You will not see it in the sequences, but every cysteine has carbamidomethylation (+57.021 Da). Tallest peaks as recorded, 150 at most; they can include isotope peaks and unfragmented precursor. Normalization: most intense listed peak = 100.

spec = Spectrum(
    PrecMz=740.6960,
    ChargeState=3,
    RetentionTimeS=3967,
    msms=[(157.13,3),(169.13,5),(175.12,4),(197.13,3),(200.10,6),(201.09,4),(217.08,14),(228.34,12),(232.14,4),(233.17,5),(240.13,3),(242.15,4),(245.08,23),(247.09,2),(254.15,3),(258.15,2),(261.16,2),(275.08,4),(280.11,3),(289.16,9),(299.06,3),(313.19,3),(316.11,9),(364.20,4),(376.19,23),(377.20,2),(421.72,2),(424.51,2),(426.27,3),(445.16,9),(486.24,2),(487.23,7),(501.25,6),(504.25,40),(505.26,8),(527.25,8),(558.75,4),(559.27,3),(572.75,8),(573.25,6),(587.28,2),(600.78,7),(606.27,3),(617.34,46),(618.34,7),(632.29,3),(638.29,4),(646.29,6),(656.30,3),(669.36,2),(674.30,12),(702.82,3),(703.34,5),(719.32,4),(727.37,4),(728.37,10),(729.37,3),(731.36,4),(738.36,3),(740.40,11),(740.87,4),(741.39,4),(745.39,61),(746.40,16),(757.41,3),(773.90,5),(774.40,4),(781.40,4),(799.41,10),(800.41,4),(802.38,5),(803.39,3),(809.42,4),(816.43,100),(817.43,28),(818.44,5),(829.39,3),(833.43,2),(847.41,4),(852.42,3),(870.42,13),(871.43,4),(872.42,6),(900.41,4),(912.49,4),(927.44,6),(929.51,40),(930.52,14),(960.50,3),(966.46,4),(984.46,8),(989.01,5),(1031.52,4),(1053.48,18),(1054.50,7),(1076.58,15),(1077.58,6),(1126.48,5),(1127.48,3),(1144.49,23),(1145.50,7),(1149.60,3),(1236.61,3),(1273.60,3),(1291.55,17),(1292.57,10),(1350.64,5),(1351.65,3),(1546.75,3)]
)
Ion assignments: 175.12: y1 +R, 232.14: y2 +G, 289.16: y3 +G, 376.19: y4 +S, 504.25: y5 +Q, 617.34: y6 +L, 745.39: y7 +Q, 816.43: y8 +A, 929.51: y9 +L, 1076.58: y10 +F, 1236.61: y11 +C, 1350.64: y13 +GG, 1546.75: y15 +PV, 773.90: y15^2+, 245.08: b2 +DE, 316.11: b3 +A, 445.16: b4 +E, 674.30: b6 +KT, 870.42: b8 +PV, 927.44: b9 +G, 984.46: b10 +G, 1144.49: b11 +C, 572.75: b11^2+, 1291.55: b12 +F, 646.29: b12^2+, 702.82: b13^2+ +L, 802.38: b15^2+ +AQ, 966.46: b18^2+ +LQS, 486.24: y5-H2O, 487.23: y5-NH3, 727.37: y7-H2O, 728.37: y7-NH3, 364.20: y7-H2O^2+, 799.41: y8-NH3, 912.49: y9-NH3, 656.30: b6-H2O, 852.42: b8-H2O, 1126.48: b11-H2O, 217.08: a2, 169.13: internal-PV-CO, 197.13: internal-PV, 200.10: internal-AQ, 201.09: internal-EA, 233.17: internal-FL-CO, 240.13: internal-EK-H2O, 242.15: internal-QL, 254.15: internal-PVG, 258.15: internal-EK, 261.16: internal-FL, 275.08: internal-GGC, 313.19: internal-LAQ, 426.27: internal-KTPV, 377.20: y4 M+1, 505.26: y5 M+1, 618.34: y6 M+1, 729.37: y7-NH3 M+1, 746.40: y7 M+1, 774.40: y15^2+ M+1, 800.41: y8-NH3 M+1, 817.43: y8 M+1, 818.44: y8 M+2, 930.52: y9 M+1, 1077.58: y10 M+1, 1127.48: b11-H2O M+1, 1145.50: b11 M+1, 1292.57: b12 M+1, 1351.65: y13 M+1
Top hit: DEAEKTPVGGCFLAQLQSGGR
Chance of being right: 99%
PTMs: only the fixed ones | Formula: C93H150N28O33S | Calculated mass: 2219.0641 Da | Intensity explained: 80% | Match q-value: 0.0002 | Source protein: Integrin alpha-IIb (Itga2b, Q9QUM0) | Organism: Mus musculus | Measured neutral mass: 2219.066 Da

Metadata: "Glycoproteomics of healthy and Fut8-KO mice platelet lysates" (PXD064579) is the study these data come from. The biological source of the sample is Mus musculus. Digest: trypsin. The mass spectrometer used was Orbitrap Exploris 480, with HCD as the fragmentation method.